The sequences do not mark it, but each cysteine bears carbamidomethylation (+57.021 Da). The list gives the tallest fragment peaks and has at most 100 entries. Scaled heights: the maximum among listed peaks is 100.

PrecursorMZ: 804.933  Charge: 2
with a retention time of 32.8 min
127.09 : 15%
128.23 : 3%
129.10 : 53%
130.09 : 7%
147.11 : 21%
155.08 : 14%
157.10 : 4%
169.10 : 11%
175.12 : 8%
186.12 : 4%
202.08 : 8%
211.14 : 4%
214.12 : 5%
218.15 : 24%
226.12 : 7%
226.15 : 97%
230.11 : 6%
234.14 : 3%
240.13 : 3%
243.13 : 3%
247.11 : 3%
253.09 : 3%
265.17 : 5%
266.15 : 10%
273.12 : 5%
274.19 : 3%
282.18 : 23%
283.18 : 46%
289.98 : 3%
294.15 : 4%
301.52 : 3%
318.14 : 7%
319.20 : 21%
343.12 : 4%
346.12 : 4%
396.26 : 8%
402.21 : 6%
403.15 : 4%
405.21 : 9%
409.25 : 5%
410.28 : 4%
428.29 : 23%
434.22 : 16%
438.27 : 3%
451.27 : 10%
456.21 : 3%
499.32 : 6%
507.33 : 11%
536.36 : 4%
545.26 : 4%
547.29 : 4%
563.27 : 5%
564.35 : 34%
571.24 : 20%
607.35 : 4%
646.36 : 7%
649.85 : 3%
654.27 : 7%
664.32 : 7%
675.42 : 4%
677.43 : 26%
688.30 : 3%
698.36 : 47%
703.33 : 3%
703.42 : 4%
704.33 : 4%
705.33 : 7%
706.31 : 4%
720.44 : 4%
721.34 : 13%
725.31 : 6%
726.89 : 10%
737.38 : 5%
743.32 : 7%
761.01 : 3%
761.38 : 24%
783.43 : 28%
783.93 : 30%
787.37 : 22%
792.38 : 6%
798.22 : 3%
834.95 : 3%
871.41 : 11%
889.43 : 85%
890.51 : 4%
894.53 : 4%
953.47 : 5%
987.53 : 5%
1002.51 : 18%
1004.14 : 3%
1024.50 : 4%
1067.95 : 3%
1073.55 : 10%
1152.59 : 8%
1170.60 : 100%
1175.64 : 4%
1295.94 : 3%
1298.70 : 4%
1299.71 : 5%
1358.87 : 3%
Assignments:
127.09,internal GP-CO
129.10,a1+
130.09,y1-NH3+
147.11,y1+
155.08,internal GP
157.10,b1+
169.10,internal PA
186.12,a2+
211.14,internal LP
214.12,b2+
218.15,y2+
226.12,internal PAG
226.15,internal PK
230.11,internal AGT
282.18,internal PAL
283.18,a3+
319.20,y3+
346.12,internal TED
403.15,internal GTED
409.25,b8++
410.28,internal KPAL
434.22,y4+
456.21,internal PAGTE
507.33,internal PKPAL
545.26,y5-H2O+
563.27,y5+
571.24,internal PAGTED
607.35,b6+
649.85,y13++
664.32,y6+
703.42,b7-NH3+
720.44,b7+
721.34,y7+
726.89,y15++
792.38,y8+
871.41,y9-H2O+
889.43,y9+
1002.51,y10+
1073.55,y11+
1152.59,y12-H2O+
1170.60,y12+
1175.64,b12+
1298.70,y13+
1299.71,y13+ iso1
Top hit: (carb)-LGPKPALPAGTEDTAK, probability 99%
Modified residues: carbamylation on the N-terminus
Explained intensity: 61%
Bonds covered: 15 of 15
Protein match: Gelsolin (GSN, P06396)
Protein positions: 274-289
Organism: Homo sapiens
Residues whose order the peaks leave open: none

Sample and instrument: This one is from Homo sapiens. Fragmentation type: HCD.